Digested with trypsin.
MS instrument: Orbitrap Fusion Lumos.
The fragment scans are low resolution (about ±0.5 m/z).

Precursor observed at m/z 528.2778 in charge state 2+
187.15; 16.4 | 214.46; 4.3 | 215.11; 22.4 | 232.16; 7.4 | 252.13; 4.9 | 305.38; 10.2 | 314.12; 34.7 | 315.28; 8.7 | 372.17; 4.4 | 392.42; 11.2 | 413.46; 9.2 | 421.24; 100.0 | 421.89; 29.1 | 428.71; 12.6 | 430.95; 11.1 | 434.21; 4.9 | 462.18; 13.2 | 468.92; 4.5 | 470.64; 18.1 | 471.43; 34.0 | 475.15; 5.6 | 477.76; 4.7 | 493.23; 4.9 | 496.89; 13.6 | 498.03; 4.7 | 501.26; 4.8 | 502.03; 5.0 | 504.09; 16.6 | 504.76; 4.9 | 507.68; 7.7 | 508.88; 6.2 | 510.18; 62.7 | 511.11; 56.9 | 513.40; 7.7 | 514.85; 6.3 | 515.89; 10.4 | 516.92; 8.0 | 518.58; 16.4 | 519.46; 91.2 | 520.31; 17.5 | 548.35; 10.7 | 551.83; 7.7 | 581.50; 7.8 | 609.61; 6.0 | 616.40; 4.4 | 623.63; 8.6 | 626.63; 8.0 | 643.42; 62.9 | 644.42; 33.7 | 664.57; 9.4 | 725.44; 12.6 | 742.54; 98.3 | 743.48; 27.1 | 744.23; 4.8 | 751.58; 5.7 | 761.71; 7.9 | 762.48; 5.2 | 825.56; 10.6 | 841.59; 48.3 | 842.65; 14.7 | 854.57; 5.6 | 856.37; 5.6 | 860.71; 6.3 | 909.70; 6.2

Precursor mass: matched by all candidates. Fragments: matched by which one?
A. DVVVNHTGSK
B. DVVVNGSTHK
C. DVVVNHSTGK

Best fit: C

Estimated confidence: 99%
Labelled peaks:
305.38 → y3
392.42 → y4
643.42 → y6
742.54 → y7
841.59 → y8
421.24 → y8++
215.11 → b2
314.12 → b3
413.46 → b4
664.57 → b6
751.58 → b7
909.70 → b9
725.44 → y7-NH3
187.15 → a2 or y2-NH3
519.46 → p-H2O++
644.42 → y6 isotope
743.48 → y7 isotope
842.65 → y8 isotope